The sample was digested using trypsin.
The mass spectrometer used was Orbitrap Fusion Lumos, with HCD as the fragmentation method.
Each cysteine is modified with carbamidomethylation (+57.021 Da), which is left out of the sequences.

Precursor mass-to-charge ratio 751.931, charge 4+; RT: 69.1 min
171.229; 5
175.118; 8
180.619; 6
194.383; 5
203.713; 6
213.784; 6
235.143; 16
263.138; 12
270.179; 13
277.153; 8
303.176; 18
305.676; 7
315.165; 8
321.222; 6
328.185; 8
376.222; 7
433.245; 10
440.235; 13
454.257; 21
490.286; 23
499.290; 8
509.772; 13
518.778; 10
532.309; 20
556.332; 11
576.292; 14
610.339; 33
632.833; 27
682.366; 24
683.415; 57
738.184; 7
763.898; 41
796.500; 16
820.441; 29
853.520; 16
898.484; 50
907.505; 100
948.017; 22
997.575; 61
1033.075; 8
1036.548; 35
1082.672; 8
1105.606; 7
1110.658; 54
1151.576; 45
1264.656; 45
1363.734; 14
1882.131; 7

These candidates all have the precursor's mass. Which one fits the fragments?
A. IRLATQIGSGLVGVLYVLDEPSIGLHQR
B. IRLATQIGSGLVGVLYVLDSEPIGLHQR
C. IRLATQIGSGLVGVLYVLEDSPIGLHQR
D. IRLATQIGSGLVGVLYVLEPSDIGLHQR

A; IRLATQIGSGLVGVLYVLDEPSIGLHQR. Matched fragment ions of the b and y series: 26 for A, 24 for B, 24 for C and 22 for D.

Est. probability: 99%
Peak annotations:
y1 175.118
int. YV-CO 235.143
int. YV 263.138
int. GLV 270.179
int. LY 277.153
y2 303.176
y5++ 305.676
int. IGSG 315.165
int. VLD 328.185
int. VLY 376.222
int. GVLY 433.245
y3 440.235
y8++ 454.257
b10-H2O++ 490.286
b10++ 499.290
y9-H2O++ 509.772
y9++ 518.778
y10++ 576.292
y5 610.339
y11++ 632.833
y12++ 682.366
b6 683.415
y13++ 763.898
b7 796.500
y14++ 820.441
b8 853.520
y16++ 898.484
y8 907.505
y17++ 948.017
b10 997.575
y19++ 1033.075
y9 1036.548
b11 1110.658
y10 1151.576
y11 1264.656
y12 1363.734